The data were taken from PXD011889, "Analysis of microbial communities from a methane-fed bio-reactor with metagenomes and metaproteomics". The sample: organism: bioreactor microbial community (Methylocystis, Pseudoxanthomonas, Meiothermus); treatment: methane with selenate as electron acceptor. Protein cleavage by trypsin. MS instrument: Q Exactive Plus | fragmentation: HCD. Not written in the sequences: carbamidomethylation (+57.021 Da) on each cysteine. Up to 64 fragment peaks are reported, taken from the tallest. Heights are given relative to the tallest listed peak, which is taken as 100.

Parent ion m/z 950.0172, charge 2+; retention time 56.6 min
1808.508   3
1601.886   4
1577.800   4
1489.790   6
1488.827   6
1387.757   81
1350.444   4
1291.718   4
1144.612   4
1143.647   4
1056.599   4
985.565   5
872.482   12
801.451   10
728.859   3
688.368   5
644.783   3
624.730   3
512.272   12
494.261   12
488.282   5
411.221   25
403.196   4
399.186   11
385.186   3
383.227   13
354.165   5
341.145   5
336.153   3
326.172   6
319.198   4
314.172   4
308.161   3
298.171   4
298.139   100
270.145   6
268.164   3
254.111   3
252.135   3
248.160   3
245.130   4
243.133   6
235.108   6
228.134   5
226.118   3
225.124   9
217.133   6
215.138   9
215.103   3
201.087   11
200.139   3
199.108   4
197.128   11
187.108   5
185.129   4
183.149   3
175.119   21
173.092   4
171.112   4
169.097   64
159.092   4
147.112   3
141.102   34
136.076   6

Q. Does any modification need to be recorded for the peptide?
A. No, nothing to report.

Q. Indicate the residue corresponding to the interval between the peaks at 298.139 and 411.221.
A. Between the peaks lies a gap of 113.082, matching leucine or isoleucine (L/I), for which the residue mass is 113.084.

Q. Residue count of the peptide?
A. The peptide is 18 residues long.

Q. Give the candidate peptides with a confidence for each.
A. PAELTPFSALALAELAER
Probability correct: 99%
Next best: none close

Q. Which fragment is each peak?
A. 141.102 is a2, 169.097 is b2, 171.112 is TP-CO internal, 173.092 is AE-CO internal, 175.119 is y1, 185.129 is AL internal, 197.128 is LT-H2O internal, 199.108 is TP internal, 201.087 is AE internal, 215.138 is LT internal, 217.133 is PF-CO internal, 225.124 is EL-H2O internal, 235.108 is FS internal, 243.133 is EL internal, 245.130 is PF internal, 270.145 is a3, 298.139 is b3, 314.172 is AEL internal, 383.227 is a4, 403.196 is PFSA internal, 411.221 is b4, 488.282 is y4, 494.261 is b5-H2O, 512.272 is b5, 688.368 is y6, 801.451 is y7, 872.482 is y8, 985.565 is y9, 1056.599 is y10, 1143.647 is y11, 1387.757 is y13, 1601.886 is y15